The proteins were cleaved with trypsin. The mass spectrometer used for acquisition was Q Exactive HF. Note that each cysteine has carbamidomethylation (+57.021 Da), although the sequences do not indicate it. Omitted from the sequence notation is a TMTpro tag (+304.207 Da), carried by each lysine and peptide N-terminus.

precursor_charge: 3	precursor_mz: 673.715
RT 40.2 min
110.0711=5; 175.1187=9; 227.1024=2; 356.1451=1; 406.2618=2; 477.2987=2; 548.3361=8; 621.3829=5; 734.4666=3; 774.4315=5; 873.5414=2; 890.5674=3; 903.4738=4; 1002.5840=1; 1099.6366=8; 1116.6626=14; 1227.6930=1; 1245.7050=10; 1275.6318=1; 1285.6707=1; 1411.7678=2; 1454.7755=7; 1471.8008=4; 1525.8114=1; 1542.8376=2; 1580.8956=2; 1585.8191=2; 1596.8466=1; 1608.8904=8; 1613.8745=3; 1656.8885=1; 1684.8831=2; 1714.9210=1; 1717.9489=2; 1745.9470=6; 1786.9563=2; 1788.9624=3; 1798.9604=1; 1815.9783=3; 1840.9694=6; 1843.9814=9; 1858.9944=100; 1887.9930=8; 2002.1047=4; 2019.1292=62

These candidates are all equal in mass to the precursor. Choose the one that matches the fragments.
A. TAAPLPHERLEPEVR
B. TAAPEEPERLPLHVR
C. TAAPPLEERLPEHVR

(B)

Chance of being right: 0.99
Peak annotations: precursor 2019.1292, y9 1116.6626, y10 1245.7050, y1 175.1187, b12 1608.8904, y9-17 1099.6366, b3 548.3361, y12-17 1454.7755, b13 1745.9470, imm(H) 110.0711, y5 621.3829, b5 774.4315, y12 1471.8008, b6 903.4738, y6 734.4666, y7 890.5674, y14 1613.8745, a13 1717.9489, a12 1580.8956, b2 477.2987, y13 1542.8376, y7-17 873.5414, b1 406.2618, y13-17 1525.8114, b9 1285.6707, y10-18 1227.6930, int PEE 356.1451, y8-17 1002.5840, y14-17 1596.8466